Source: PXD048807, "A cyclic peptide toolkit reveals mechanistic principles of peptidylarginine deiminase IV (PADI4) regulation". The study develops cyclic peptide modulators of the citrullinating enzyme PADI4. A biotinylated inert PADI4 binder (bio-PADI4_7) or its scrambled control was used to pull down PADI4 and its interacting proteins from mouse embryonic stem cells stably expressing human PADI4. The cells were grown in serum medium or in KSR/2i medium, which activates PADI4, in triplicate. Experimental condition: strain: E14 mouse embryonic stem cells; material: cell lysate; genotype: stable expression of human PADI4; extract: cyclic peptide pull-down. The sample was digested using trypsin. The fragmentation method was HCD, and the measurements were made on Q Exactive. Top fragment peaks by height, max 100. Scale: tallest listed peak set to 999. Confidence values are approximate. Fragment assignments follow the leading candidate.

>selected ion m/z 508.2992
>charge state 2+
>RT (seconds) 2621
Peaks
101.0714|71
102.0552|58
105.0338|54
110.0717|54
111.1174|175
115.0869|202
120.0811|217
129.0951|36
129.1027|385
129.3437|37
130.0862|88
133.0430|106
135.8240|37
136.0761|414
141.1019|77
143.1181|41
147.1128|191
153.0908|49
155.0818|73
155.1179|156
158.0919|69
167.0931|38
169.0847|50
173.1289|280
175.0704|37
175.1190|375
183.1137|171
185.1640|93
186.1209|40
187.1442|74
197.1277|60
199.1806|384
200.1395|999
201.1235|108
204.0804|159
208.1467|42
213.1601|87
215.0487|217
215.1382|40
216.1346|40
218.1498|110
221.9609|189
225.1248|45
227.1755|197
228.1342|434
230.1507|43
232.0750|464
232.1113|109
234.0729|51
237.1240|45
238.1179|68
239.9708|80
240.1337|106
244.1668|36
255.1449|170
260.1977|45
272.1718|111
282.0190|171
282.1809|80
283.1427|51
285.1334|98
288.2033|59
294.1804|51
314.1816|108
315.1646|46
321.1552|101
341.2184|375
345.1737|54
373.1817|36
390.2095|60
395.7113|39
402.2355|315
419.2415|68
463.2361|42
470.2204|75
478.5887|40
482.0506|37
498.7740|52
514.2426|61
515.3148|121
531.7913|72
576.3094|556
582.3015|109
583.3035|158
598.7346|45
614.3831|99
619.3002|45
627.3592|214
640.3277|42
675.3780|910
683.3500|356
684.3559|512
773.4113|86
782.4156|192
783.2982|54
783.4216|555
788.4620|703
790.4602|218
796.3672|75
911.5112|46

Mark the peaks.
175.1190: y1 +R
390.2095: y3 +QS
576.3094: y5 +SV
675.3780: y6 +V
788.4620: y7 +L
228.1342: b2 +NL
341.2184: b3 +L
158.0919: y1-NH3
373.1817: y3-NH3
200.1395: a2
315.1646: internal-SVQ
101.0714: immonium Q

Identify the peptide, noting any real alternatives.
NLLVSVQSR
Match confidence: 98%
Other candidates: none close

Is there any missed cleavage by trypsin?
No missed sites.